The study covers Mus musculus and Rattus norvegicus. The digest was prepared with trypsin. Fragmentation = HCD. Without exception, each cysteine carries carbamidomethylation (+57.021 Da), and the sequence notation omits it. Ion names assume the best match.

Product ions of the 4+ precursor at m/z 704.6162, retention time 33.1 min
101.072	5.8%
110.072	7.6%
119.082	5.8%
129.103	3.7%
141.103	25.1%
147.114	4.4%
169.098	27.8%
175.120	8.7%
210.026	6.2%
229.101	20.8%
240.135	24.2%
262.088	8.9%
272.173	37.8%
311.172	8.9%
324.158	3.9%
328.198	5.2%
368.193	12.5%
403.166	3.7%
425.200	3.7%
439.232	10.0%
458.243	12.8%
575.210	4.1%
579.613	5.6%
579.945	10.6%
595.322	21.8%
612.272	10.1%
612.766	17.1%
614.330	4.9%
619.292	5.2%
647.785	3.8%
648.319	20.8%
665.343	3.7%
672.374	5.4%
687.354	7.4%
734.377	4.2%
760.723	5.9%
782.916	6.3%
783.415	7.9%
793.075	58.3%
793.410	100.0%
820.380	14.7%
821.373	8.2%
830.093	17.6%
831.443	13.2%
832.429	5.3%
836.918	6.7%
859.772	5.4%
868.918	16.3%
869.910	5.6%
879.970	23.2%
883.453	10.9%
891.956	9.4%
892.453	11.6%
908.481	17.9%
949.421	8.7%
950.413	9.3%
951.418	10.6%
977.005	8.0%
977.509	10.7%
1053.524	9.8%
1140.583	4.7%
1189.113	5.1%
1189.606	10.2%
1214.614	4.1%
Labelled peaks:
  175.12 y1
  272.17 y2
  595.32 y5
  892.45 y8
  1214.61 y12
  782.92 y15^2
  831.44 y16^2
  879.97 y17^2
  908.48 y18^2
  977.01 y19^2
  1140.58 y22^2
  760.72 y22^3
  1189.11 y23^2
  793.08 y23^3
  169.10 b2
  240.14 b3
  311.17 b4
  439.23 b5
  141.10 a2
  324.16 int(EPP)
  368.19 int(PAAQ)
  101.07 Imm-Q
  110.07 Imm-H
  783.42 y15^2 13C
  793.41 y23^3 13C
  977.51 y19^2 13C
  1189.61 y23^2 13C
Proposed sequence: APAAQPPTEHGPPPPRPAPGPAEPPEPR
Match confidence: 0.99
Runners-up: nothing close
Formula: C126H191N37O37
Bonds covered: 15 of 27
Protein's organism: Rattus norvegicus
Observed mass: 2814.436 Da
Stretches of unproven order: A1-P2, P7-E9, P14-R16, P17-G20, P21-E23, P24-E26